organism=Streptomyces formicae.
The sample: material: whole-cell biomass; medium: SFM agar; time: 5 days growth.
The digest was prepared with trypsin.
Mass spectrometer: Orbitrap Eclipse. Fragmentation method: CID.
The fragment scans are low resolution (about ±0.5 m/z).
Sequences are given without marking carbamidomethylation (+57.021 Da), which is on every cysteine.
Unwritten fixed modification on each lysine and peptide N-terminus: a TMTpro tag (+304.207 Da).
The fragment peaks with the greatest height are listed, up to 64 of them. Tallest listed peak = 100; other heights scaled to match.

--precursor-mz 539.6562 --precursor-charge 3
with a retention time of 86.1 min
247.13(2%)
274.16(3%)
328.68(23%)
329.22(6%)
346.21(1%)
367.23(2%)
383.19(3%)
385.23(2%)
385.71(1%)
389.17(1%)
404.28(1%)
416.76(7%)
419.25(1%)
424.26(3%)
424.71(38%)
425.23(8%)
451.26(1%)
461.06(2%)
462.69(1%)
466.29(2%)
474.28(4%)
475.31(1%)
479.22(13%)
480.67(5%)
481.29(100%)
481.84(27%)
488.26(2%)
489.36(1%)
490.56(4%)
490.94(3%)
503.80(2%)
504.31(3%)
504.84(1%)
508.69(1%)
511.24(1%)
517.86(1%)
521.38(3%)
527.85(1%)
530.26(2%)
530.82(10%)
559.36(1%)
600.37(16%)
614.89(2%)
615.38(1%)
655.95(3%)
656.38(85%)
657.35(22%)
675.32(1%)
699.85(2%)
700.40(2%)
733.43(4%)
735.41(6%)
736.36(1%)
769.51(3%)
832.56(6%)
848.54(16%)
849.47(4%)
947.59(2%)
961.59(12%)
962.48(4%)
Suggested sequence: STLELLPAVDVR
Estimated probability: 99%
Mods: only the fixed ones
Matched intensity: 66%
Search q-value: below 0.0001
Measured neutral mass: 1615.947 Da
Residues whose order the peaks leave open: S1-E4, P7-A8, V9-D10, V11-R12
Peak labels:
* 274.16 = y2
* 488.26 = y4
* 656.38 = y6
* 328.68 = y6(2+)
* 769.51 = y7
* 385.23 = y7(2+)
* 735.41 = b4
* 848.54 = b5
* 424.71 = b5(2+)
* 961.59 = b6
* 481.29 = b6(2+)
* 657.35 = y6 iso1
* 736.36 = b4 iso1
* 849.47 = b5 iso1
* 962.48 = b6 iso1